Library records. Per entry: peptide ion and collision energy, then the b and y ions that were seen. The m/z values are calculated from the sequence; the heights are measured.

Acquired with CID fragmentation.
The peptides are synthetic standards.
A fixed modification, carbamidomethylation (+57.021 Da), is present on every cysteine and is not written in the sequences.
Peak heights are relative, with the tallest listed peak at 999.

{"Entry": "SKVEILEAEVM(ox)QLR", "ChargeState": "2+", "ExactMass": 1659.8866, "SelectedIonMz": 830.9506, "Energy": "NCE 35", "ms2": [[288.203, 30, "y2+"], [315.203, 60, "b3+"], [400.232, 10, "b7++"], [416.262, 100, "y3+"], [444.245, 70, "b4+"], [500.271, 30, "b9++"], [557.329, 200, "b5+"], [563.297, 220, "y4+"], [662.365, 250, "y5+"], [670.413, 260, "b6+"], [687.353, 10, "b12++"], [723.387, 10, "y12++"], [787.435, 20, "y13++"], [791.408, 400, "y6+"], [799.456, 999, "b7+"], [862.445, 549, "y7+"], [870.493, 210, "b8+"], [991.488, 669, "y8+"], [999.536, 180, "b9+"], [1098.604, 250, "b10+"], [1104.572, 619, "y9+"], [1217.656, 200, "y10+"], [1245.640, 70, "b11+"], [1346.698, 180, "y11+"], [1373.698, 30, "b12+"], [1445.767, 140, "y12+"], [1486.782, 90, "b13+"]]}

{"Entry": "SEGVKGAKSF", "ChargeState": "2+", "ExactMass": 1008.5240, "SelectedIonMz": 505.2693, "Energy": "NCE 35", "ms2": [[166.086, 150, "y1+"], [217.082, 200, "b2+"], [253.118, 350, "y2+"], [274.103, 140, "b3+"], [279.648, 10, "b6++"], [315.166, 50, "b7++"], [319.187, 50, "y6++"], [368.721, 20, "y7++"], [373.172, 230, "b4+"], [379.214, 80, "b8++"], [381.213, 90, "y3+"], [397.232, 839, "y8++"], [422.730, 999, "b9++"], [452.250, 90, "y4+"], [461.753, 110, "y9++"], [509.272, 10, "y5+"], [558.288, 30, "b6+"], [629.325, 270, "b7+"], [637.367, 390, "y6+"], [736.435, 80, "y7+"], [757.420, 979, "b8+"], [793.457, 360, "y8+"], [844.452, 60, "b9+"]]}

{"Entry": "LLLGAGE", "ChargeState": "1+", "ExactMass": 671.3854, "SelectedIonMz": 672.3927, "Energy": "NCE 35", "ms2": [[205.082, 50, "y2+"], [227.175, 40, "b2+"], [276.119, 40, "y3+"], [333.140, 240, "y4+"], [340.259, 50, "b3+"], [397.281, 100, "b4+"], [446.225, 999, "y5+"], [468.318, 829, "b5+"], [525.340, 430, "b6+"], [559.309, 60, "y6+"]]}

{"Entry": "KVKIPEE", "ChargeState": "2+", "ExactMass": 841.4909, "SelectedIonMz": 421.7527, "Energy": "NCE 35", "ms2": [[148.060, 225, "y1+"], [228.171, 113, "b2+"], [277.103, 28, "y2+"], [283.705, 28, "b5++"], [308.171, 14, "y5++"], [348.226, 492, "b6++"], [356.266, 183, "b3+"], [357.705, 141, "y6++"], [374.156, 999, "y3+"], [469.350, 310, "b4+"], [487.240, 183, "y4+"], [566.402, 56, "b5+"], [615.335, 506, "y5+"], [695.445, 267, "b6+"], [714.403, 915, "y6+"]]}

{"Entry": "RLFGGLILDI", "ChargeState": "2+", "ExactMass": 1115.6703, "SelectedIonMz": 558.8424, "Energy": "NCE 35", "ms2": [[247.129, 280, "y2+"], [270.192, 20, "b2+"], [360.213, 210, "y3+"], [379.240, 110, "b7++"], [417.261, 40, "b3+"], [435.782, 180, "b8++"], [473.297, 90, "y4+"], [474.282, 30, "b4+"], [493.295, 999, "b9++"], [531.304, 60, "b5+"], [586.381, 10, "y5+"], [644.388, 150, "b6+"], [700.424, 20, "y7+"], [757.472, 539, "b7+"], [847.492, 20, "y8+"], [870.556, 519, "b8+"], [985.583, 240, "b9+"]]}

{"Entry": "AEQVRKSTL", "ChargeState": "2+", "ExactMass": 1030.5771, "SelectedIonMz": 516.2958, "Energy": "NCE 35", "ms2": [[201.087, 160, "b2+"], [233.150, 80, "y2+"], [320.182, 40, "y3+"], [329.146, 180, "b3+"], [356.709, 10, "b6++"], [400.225, 250, "b7++"], [416.256, 999, "y7++"], [428.214, 100, "b4+"], [448.277, 130, "y4+"], [450.749, 400, "b8++"], [480.777, 190, "y8++"], [584.315, 200, "b5+"], [604.378, 250, "y5+"], [703.446, 250, "y6+"], [712.410, 410, "b6+"], [799.442, 130, "b7+"], [831.505, 230, "y7+"], [900.490, 10, "b8+"], [960.547, 10, "y8+"]]}

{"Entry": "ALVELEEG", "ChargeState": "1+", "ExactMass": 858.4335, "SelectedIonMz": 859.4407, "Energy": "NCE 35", "ms2": [[413.239, 40, "b4+"], [447.209, 30, "y4+"], [526.324, 150, "b5+"], [576.251, 60, "y5+"], [655.366, 529, "b6+"], [675.320, 50, "y6+"], [784.409, 999, "b7+"]]}

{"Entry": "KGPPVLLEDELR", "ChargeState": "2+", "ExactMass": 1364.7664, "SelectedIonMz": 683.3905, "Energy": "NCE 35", "ms2": [[288.203, 190, "y2+"], [417.246, 150, "y3+"], [479.298, 30, "b5+"], [532.273, 70, "y4+"], [542.306, 60, "y9++"], [590.832, 999, "y10++"], [592.382, 50, "b6+"], [619.343, 70, "y11++"], [661.315, 110, "y5+"], [705.466, 20, "b7+"], [774.399, 160, "y6+"], [834.508, 50, "b8+"], [887.483, 170, "y7+"], [949.535, 150, "b9+"], [986.552, 50, "y8+"], [1078.578, 200, "b10+"], [1083.604, 220, "y9+"], [1180.657, 40, "y10+"], [1191.662, 30, "b11+"], [1237.679, 240, "y11+"]]}

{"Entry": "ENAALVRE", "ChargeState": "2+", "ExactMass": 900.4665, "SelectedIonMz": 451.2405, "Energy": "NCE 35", "ms2": [[148.060, 30, "y1+"], [244.093, 50, "b2+"], [304.162, 919, "y2+"], [315.130, 60, "b3+"], [329.698, 50, "y6++"], [377.714, 50, "b7++"], [386.167, 70, "b4+"], [403.230, 999, "y3+"], [499.251, 70, "b5+"], [516.314, 709, "y4+"], [587.351, 240, "y5+"], [598.320, 50, "b6+"], [658.388, 170, "y6+"], [754.421, 50, "b7+"]]}

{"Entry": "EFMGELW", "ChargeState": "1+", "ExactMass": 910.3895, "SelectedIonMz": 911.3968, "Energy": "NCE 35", "ms2": [[277.118, 10, "b2+"], [318.181, 170, "y2+"], [408.159, 30, "b3+"], [447.224, 130, "y3+"], [465.180, 20, "b4+"], [504.245, 40, "y4+"], [594.223, 250, "b5+"], [635.286, 170, "y5+"], [707.307, 999, "b6+"], [782.354, 10, "y6+"]]}

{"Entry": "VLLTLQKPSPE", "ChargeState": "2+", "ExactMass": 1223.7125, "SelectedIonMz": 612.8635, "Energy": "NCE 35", "ms2": [[213.160, 280, "b2+"], [245.113, 400, "y2+"], [326.244, 190, "b3+"], [332.145, 30, "y3+"], [343.179, 20, "y6++"], [399.721, 90, "y7++"], [427.292, 260, "b4+"], [429.198, 370, "y4+"], [450.245, 30, "y8++"], [490.811, 40, "b9++"], [506.787, 919, "y9++"], [539.337, 90, "b10++"], [540.376, 450, "b5+"], [557.293, 659, "y5+"], [563.329, 120, "y10++"], [668.434, 559, "b6+"], [685.352, 999, "y6+"], [796.529, 300, "b7+"], [798.436, 500, "y7+"], [893.582, 20, "b8+"], [899.483, 779, "y8+"], [980.614, 410, "b9+"], [1012.567, 519, "y9+"], [1125.651, 20, "y10+"]]}

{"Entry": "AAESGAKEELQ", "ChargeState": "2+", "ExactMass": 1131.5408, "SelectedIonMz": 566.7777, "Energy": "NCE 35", "ms2": [[260.160, 150, "y2+"], [272.124, 60, "b3+"], [323.674, 20, "y5++"], [359.156, 140, "b4+"], [372.680, 20, "b8++"], [389.203, 20, "y3+"], [416.178, 70, "b5+"], [431.219, 40, "y8++"], [437.201, 30, "b9++"], [487.215, 140, "b6+"], [493.743, 240, "b10++"], [495.741, 280, "y9++"], [518.246, 90, "y4+"], [531.259, 50, "y10++"], [615.310, 60, "b7+"], [646.341, 190, "y5+"], [717.378, 150, "y6+"], [744.352, 50, "b8+"], [774.399, 260, "y7+"], [861.431, 300, "y8+"], [873.395, 300, "b9+"], [986.479, 999, "b10+"], [990.474, 70, "y9+"]]}

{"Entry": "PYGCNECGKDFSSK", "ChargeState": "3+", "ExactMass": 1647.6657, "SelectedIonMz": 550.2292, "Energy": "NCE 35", "ms2": [[234.145, 30, "y2+"], [261.123, 40, "b2+"], [321.177, 10, "y3+"], [464.713, 90, "y8++"], [468.245, 100, "y4+"], [478.175, 30, "b4+"], [529.235, 40, "y9++"], [533.708, 50, "b9++"], [583.272, 60, "y5+"], [586.256, 40, "y10++"], [591.221, 120, "b10++"], [592.218, 30, "b5+"], [664.755, 30, "b11++"], [666.271, 90, "y11++"], [694.782, 999, "y12++"], [708.271, 30, "b12++"], [711.367, 20, "y6+"], [721.261, 40, "b6+"], [751.787, 20, "b13++"], [768.389, 60, "y7+"], [776.314, 589, "y13++"], [928.419, 20, "y8+"]]}